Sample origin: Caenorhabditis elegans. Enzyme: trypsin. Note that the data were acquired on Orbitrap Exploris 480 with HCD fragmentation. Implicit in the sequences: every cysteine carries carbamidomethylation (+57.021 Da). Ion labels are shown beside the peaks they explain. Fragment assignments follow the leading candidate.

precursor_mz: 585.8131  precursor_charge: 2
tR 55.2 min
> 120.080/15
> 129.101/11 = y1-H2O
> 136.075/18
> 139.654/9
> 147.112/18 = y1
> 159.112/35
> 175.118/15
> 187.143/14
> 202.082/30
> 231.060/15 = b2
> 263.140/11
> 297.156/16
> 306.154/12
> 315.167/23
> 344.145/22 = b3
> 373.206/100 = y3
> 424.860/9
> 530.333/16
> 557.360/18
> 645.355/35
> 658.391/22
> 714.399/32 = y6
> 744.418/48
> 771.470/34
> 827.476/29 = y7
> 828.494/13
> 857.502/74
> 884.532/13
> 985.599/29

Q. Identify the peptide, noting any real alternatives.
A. DDLLDLIPEK 0.90